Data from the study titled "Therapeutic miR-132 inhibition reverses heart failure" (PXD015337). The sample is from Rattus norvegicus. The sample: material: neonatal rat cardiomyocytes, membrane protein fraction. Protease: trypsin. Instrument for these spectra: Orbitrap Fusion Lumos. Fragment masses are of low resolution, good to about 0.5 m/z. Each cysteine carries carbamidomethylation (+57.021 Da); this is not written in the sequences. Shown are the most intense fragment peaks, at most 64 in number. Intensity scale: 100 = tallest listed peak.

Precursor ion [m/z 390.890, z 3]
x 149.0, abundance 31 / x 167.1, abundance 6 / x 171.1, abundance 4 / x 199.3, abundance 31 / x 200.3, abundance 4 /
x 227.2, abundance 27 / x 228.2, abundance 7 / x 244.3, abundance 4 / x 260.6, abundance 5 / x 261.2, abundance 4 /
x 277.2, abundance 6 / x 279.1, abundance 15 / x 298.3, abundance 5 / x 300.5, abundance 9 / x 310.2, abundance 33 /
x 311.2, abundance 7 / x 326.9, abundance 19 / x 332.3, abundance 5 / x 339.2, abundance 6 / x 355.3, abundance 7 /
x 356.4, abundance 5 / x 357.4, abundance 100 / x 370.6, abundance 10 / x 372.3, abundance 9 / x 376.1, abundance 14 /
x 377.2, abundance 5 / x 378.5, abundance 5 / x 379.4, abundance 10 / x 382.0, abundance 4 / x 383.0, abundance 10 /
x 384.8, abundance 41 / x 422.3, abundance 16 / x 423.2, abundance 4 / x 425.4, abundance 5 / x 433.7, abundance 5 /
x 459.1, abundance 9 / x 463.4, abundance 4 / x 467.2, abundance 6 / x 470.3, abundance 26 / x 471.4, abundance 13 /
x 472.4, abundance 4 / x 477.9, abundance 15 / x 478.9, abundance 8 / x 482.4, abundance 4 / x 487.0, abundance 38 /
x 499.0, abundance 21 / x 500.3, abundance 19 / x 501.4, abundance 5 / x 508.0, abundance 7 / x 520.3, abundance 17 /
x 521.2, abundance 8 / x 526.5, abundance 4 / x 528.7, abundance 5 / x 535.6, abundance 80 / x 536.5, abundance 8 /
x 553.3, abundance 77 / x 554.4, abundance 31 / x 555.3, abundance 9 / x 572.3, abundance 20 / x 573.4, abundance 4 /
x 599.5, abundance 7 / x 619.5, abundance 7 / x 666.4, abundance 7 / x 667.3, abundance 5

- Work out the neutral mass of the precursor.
  Neutral mass = 3 × (m/z − 1.00728) = 1169.648 Da.

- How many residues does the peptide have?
  It contains 10 residues.

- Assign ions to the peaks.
  - y_2+ +PK, 244.3
- y_3+ +K, 372.3
- y_5+ +VQ, 599.5
- y_5++, 300.5
- y_7++ +MI, 422.3
- y_8++ +E, 487.0
- y_9++ +P, 535.6
- b_2+ +TP, 199.3
- b_4+ +EM, 459.1
- b_5+ +I, 572.3
- y_2-NH3+, 227.2
- y_8-H2O++, 477.9
- a_2+, 171.1
- precursor-H2O+++, 384.8
- b_5+ M+1, 573.4

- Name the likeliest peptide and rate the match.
  TPEMIVQKPK, probability 99%

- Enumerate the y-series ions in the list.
  y2, y3, y5, y7, y8 and y9.

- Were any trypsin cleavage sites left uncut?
  Zero.

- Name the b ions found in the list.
  b2, b4 and b5.